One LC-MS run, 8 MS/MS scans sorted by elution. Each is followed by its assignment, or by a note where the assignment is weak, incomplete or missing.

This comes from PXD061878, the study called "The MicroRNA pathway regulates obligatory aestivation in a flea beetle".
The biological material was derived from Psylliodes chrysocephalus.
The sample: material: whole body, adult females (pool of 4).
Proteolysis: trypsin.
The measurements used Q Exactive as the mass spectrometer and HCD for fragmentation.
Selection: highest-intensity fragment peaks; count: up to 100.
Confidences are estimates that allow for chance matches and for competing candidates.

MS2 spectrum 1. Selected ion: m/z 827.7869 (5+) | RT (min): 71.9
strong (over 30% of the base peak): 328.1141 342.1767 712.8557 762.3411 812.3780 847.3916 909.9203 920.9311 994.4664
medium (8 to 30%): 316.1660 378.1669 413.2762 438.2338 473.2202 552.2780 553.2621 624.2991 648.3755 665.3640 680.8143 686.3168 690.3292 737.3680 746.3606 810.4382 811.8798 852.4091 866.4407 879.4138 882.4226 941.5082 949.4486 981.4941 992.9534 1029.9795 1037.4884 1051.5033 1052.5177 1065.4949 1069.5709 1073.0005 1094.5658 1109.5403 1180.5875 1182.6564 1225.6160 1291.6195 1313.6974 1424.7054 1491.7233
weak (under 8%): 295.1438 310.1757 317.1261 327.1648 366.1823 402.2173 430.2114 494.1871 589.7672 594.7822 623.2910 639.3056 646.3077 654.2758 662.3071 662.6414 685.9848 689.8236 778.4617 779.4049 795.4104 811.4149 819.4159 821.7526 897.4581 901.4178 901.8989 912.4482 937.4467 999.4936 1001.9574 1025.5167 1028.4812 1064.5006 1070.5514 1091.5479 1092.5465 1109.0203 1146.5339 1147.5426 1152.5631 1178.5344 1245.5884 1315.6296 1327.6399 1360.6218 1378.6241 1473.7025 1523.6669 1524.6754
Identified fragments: internal FF = 295.14, internal PSAA = 327.16, internal PDD = 328.11, internal AFF = 366.18, internal VYD = 378.17, y_4 = 438.23, y_5 = 553.26, b_10++ = 589.77, y_12++ = 594.78, y_13++ = 623.29, y_6 = 624.30, b_17+++ = 639.31, b_11++ = 646.31, y_14++ = 680.81, b_12++ = 689.82, b_12++ isotope = 690.33, b_13-H2O++ = 737.37, b_13++ = 746.36, y_15++ = 762.34, y_16++ = 811.88, y_16++ isotope = 812.38, y_17++ = 847.39, b_15++ = 852.41, y_8 = 866.44, b_16-NH3++ = 901.42, b_16++ = 909.92, y_18++ = 920.93, y_9 = 937.45, b_17-H2O++ = 949.45, b_18-H2O++ = 992.95, y_10 = 994.47, b_18++ = 1001.96, b_19-H2O++ = 1028.48, y_20++ = 1029.98, b_19++ = 1037.49, y_11 = 1051.50, b_20-NH3++ = 1064.50, y_21++ = 1065.49, b_20++ = 1073.00, y_22++ = 1109.02, b_21++ = 1146.53, b_10 = 1178.53, y_13 = 1245.59, b_11 = 1291.62, y_14 = 1360.62, b_12 = 1378.62, b_13-H2O = 1473.70, b_13 = 1491.72, y_15 = 1523.67, y_15 isotope = 1524.68
First choice: INMEDSHTHILSLPDDPSAAFFAVYDGHGGAEIADYAGK selected as M+3 [0.99]
PTMs: none; Share of listed intensity explained: 54%; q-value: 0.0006; Protein's organism: Psylliodes chrysocephalus; Order not shown by the fragments: I1-I10, P14-D15, E32-I33, Y36-K39

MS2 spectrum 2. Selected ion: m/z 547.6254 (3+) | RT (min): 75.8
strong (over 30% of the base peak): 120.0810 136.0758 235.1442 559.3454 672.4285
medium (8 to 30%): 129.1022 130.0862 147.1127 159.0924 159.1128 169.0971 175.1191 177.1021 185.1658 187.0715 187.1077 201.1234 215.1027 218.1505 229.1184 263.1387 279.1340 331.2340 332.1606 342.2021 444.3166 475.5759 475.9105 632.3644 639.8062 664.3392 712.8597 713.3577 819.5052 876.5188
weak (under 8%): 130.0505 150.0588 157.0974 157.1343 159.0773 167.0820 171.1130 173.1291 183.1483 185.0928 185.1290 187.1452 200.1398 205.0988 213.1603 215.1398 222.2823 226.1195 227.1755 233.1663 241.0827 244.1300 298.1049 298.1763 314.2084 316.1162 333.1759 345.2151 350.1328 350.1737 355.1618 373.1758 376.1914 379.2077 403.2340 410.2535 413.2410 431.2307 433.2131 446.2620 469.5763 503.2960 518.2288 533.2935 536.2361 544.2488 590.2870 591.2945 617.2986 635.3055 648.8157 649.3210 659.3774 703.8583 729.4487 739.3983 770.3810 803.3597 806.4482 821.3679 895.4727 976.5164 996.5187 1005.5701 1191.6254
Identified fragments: imm(F) = 120.08, y_1-H2O = 129.10, y_1-NH3 = 130.09, imm(Y) = 136.08, y_1 = 147.11, internal VG = 157.10, internal LA-CO = 157.13, internal GE-CO = 159.08, internal VS-CO = 159.11, internal VS-H2O = 169.10, internal GF-CO = 177.10, internal LA = 185.13, internal GE = 187.07, internal VS = 187.11, y_2-H2O = 200.14, y_2-NH3 = 201.12, internal GF = 205.10, y_2 = 218.15, internal SVG-H2O = 226.12, internal LL = 227.18, internal LD = 229.12, a_2 = 235.14, internal SVG = 244.13, b_2 = 263.14, internal GEE-H2O = 298.10, y_3-NH3 = 314.21, internal GEE = 316.12, y_3 = 331.23, b_3-H2O = 332.16, internal LDL = 342.20, b_3 = 350.17, y_7++ = 410.25, internal DLLA = 413.24, b_4-H2O = 431.23, y_4 = 444.32, y_5 = 559.35, b_6-H2O = 617.30, b_6 = 635.31, y_6 = 672.43, b_8-H2O = 803.36, y_7 = 819.51, b_8 = 821.37, y_8 = 876.52, y_9 = 1005.57, y_11 = 1191.63
First choice: YVSVGEEGFLDLLAK selected as M+1 [0.99]
PTMs: none; Share of listed intensity explained: 65%; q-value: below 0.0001; Protein's organism: Psylliodes chrysocephalus; Order not shown by the fragments: Y1-V2, G5-E6

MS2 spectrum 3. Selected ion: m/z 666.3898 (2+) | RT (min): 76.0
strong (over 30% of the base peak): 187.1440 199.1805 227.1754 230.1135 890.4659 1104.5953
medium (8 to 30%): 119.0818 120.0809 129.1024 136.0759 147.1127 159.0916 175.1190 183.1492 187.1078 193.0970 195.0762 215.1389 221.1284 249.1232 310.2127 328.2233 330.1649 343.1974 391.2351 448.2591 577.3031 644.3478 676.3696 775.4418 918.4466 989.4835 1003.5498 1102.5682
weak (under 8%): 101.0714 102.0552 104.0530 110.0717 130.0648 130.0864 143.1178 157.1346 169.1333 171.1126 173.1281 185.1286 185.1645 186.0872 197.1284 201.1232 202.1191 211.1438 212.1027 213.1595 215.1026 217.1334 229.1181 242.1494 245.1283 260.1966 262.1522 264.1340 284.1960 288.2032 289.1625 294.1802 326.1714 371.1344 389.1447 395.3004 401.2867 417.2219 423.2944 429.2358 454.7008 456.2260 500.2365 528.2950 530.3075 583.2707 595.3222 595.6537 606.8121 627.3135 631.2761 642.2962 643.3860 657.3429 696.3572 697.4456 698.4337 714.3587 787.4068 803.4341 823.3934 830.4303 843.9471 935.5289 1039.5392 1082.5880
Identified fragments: imm(E) = 102.06, imm(M) = 104.05, y_1-H2O = 129.10, y_1-NH3 = 130.09, y_1 = 147.11, a_2 = 199.18, b_2 = 227.18, y_2 = 260.20, b_3-H2O = 310.21, b_3 = 328.22, internal TID = 330.16, y_3 = 391.24, b_4-H2O = 423.29, internal TIDV = 429.24, y_4 = 448.26, y_5 = 577.30, y_6 = 676.37, y_7 = 775.44, y_8 = 890.47, y_9 = 1003.55, y_10 = 1104.60
First choice: LITIDVVEGMLK selected as M+1 [0.99]
PTMs: none; Share of listed intensity explained: 42%; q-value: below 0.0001; Protein's organism: Psylliodes chrysocephalus; Order not shown by the fragments: none

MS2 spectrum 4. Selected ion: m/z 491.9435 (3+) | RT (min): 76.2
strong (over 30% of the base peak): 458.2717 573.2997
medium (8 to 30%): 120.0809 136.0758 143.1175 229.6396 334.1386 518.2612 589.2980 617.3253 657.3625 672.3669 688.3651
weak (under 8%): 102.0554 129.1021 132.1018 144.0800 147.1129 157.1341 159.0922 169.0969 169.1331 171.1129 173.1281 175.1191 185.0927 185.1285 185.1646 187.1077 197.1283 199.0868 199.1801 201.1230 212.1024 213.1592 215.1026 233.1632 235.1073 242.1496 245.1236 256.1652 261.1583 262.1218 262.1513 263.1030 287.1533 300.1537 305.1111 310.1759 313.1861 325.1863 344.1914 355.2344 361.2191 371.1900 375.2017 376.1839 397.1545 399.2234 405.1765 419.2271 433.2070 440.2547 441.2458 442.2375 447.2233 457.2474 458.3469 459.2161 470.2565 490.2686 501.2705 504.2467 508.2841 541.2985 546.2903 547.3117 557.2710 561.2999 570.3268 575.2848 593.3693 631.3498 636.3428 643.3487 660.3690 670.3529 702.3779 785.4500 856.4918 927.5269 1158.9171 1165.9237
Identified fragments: imm(F) = 120.08, a_2 = 143.12, internal IA-CO = 157.13, internal VS-H2O = 169.10, internal PV-CO = 169.13, b_2 = 171.11, y_1 = 175.12, internal IA = 185.13, internal IV-CO = 185.16, internal VS = 187.11, internal PV = 197.13, internal IV = 213.16, internal VD = 215.10, y_4++ = 229.64, internal FD-CO = 235.11, y_2-NH3 = 245.12, internal IAA = 256.17, y_2 = 262.15, internal FD = 263.10, y_5++ = 287.15, internal DIA = 300.15, internal AFD = 334.14, y_3-NH3 = 344.19, internal AAIV = 355.23, y_3 = 361.22, internal DIAA = 371.19, internal FDI = 376.18, internal AIVD = 399.22, b_4 = 433.21, y_4-NH3 = 441.25, internal AFDI = 447.22, y_4 = 458.27, b_5 = 546.29, y_5 = 573.30, b_6 = 617.33, y_12-NH3++ = 643.35, a_7 = 660.37, b_7-H2O = 670.35, y_6 = 672.37, b_7 = 688.37, y_7 = 785.45, y_8 = 856.49, y_9 = 927.53
First choice: VAFDIAAIVDPVSR selected as M+1 [0.99]
PTMs: none; Share of listed intensity explained: 73%; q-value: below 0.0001; Protein's organism: Psylliodes chrysocephalus; Order not shown by the fragments: V1-A2, F3-D4

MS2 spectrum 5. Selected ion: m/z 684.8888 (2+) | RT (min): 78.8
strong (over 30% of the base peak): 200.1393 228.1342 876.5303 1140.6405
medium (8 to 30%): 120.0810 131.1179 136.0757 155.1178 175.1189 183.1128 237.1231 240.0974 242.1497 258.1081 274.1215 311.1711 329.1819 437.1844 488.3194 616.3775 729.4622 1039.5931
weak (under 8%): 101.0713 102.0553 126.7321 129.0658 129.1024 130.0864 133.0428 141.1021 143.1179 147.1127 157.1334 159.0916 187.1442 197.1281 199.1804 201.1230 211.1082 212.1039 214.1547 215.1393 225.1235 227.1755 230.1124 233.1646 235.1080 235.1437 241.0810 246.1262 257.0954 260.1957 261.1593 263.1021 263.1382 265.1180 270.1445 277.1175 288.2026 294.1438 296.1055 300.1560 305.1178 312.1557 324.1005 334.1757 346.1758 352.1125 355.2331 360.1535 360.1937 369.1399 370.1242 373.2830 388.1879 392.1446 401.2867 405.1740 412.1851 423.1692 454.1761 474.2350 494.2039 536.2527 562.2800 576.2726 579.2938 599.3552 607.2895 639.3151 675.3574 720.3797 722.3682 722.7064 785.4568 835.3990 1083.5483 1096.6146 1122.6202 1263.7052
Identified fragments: imm(Q) = 101.07, imm(F) = 120.08, imm(Y) = 136.08, y_1 = 175.12, internal SL-H2O = 183.11, internal IT-CO = 187.14, internal IT-H2O = 197.13, internal LL-CO = 199.18, a_2 = 200.14, internal SL = 201.12, b_2-NH3 = 211.11, internal IQ-CO = 214.15, internal IT = 215.14, internal LL = 227.18, b_2 = 228.13, internal FI-CO = 233.16, internal TY-CO = 237.12, internal IQ = 242.15, internal FI = 261.16, internal TY = 265.12, y_2 = 288.20, b_3-H2O = 311.17, b_3-NH3 = 312.16, b_3 = 329.18, y_3 = 401.29, internal TYF = 412.19, b_4-H2O = 474.24, y_4 = 488.32, y_5-NH3 = 599.36, y_5 = 616.38, b_5 = 639.32, y_6 = 729.46, y_7 = 876.53, y_8 = 1039.59, y_9-H2O = 1122.62, y_9 = 1140.64
First choice: NITYFIQSLLR selected as M+1 [0.99]
PTMs: none; Share of listed intensity explained: 68%; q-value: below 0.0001; Protein's organism: Psylliodes chrysocephalus; Order not shown by the fragments: N1-I2

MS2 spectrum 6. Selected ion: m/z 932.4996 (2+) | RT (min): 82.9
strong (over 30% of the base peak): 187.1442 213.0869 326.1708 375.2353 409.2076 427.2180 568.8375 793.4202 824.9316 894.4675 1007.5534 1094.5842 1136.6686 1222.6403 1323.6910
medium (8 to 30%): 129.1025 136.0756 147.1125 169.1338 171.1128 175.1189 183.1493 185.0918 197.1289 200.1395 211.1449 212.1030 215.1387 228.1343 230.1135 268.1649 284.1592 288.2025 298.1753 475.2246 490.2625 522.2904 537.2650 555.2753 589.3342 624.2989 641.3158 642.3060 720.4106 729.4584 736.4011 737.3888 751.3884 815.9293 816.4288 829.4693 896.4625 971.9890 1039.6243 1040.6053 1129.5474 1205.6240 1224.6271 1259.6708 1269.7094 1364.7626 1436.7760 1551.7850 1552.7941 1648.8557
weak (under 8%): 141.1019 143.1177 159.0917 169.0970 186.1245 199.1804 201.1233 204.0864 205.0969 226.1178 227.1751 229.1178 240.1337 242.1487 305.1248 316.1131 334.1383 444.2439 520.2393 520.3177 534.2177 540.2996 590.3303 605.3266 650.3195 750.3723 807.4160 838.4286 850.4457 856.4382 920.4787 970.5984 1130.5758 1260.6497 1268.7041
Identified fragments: y_1 = 175.12, internal LP-CO = 183.15, internal PD-CO = 185.09, a_2 = 187.14, b_2-H2O = 197.13, internal SI = 201.12, internal GF = 205.10, internal LP = 211.14, internal TQ-H2O = 212.10, internal PD = 213.09, b_2 = 215.14, internal DL = 229.12, internal TQ = 230.11, y_2 = 288.20, internal LPD = 326.17, y_3 = 375.24, b_4-H2O = 409.21, b_4 = 427.22, y_4 = 490.26, b_5-H2O = 522.29, b_5 = 540.30, internal PDLTQ = 555.28, y_5 = 589.33, internal PDLTQS = 642.31, y_6 = 736.40, y_7 = 793.42, y_15-H2O++ = 815.93, y_15-H2O++ isotope = 816.43, y_15++ = 824.93, b_8-H2O = 838.43, b_8 = 856.44, y_8 = 894.47, y_9 = 1007.55, y_10 = 1094.58, y_11-NH3 = 1205.62, y_11 = 1222.64, y_12 = 1323.69, y_13 = 1436.78, y_15 = 1648.86
First choice: TLPDLTQSITGFVDSIR selected as M+1 [0.99]
PTMs: none; Share of listed intensity explained: 63%; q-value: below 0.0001; Protein's organism: Psylliodes chrysocephalus; Order not shown by the fragments: T1-L2, P3-D4

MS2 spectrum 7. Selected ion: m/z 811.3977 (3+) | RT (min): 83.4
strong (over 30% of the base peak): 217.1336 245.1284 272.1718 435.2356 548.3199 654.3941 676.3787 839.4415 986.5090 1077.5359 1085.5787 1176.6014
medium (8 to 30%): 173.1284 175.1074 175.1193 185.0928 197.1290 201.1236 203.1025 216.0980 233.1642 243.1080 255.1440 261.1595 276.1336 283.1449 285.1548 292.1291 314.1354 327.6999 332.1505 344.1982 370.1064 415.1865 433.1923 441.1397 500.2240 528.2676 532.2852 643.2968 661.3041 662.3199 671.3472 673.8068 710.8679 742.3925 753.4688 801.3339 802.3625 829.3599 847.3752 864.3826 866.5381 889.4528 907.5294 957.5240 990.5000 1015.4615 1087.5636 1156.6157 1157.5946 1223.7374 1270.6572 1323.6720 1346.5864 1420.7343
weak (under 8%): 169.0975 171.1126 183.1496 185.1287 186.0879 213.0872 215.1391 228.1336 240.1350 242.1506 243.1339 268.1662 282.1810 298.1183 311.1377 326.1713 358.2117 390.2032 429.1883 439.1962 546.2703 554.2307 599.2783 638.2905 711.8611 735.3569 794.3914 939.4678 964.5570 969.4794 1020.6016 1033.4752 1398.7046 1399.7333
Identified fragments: internal AV = 171.11, a_2 = 175.11, y_1 = 175.12, b_2-H2O = 185.09, internal NA = 186.09, internal TL-H2O = 197.13, b_2 = 203.10, internal TL = 215.14, internal QI = 242.15, internal QN = 243.11, y_2-NH3 = 255.14, y_2 = 272.17, internal FY-CO = 283.14, internal NAV = 285.15, internal YQ = 292.13, internal FY = 311.14, b_3-H2O = 314.14, b_4-H2O = 415.19, internal WQN = 429.19, b_4 = 433.19, y_3 = 435.24, internal FYQ = 439.20, internal WQNA = 500.22, b_5-H2O = 528.27, y_4 = 548.32, b_6-H2O = 643.30, b_6 = 661.30, y_5 = 676.38, y_6 = 839.44, y_7-NH3 = 969.48, y_7 = 986.51, b_8-H2O = 1015.46, y_8 = 1085.58, y_9 = 1156.62, y_10 = 1270.66, y_11 = 1398.70
First choice: TTETLDWWQNAVFYQIYPR selected as M+1 [0.99]
PTMs: none; Share of listed intensity explained: 46%; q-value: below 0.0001; Protein's organism: Psylliodes chrysocephalus; Order not shown by the fragments: E3-T4, L5-D6

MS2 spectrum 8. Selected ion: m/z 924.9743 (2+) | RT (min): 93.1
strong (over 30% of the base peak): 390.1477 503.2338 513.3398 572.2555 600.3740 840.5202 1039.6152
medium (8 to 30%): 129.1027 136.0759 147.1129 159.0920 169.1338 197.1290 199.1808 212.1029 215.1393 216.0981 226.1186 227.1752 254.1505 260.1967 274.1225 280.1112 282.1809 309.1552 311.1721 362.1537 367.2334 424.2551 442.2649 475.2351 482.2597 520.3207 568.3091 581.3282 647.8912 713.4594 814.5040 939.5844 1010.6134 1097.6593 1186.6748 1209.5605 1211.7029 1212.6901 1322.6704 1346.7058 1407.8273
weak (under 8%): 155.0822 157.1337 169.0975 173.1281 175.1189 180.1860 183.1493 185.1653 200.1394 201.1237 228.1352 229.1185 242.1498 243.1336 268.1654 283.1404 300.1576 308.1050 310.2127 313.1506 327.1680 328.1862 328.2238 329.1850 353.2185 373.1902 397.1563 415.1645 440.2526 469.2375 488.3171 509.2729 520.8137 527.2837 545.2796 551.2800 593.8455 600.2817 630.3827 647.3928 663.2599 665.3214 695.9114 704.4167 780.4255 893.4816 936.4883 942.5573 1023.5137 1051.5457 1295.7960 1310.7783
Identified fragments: y_1-H2O = 129.10, y_1 = 147.11, internal PGV = 254.15, y_2 = 260.20, internal PQT-H2O = 309.16, internal PQT = 327.17, a_3 = 362.15, internal PGVL = 367.23, internal VIC[Carbamidomethyl] = 373.19, b_3 = 390.15, internal PQTL = 440.25, a_4 = 475.24, b_4 = 503.23, y_5 = 513.34, internal PQTLS = 527.28, y_11++ = 593.85, y_6 = 600.37, b_5 = 663.26, y_7 = 713.46, y_8 = 814.50, y_9 = 942.56, y_10 = 1039.62, y_11 = 1186.67, y_12 = 1346.71
First choice: C[Pyro-carbamidomethyl]FVIC[Carbamidomethyl]FPQTLSPGVLK [0.70]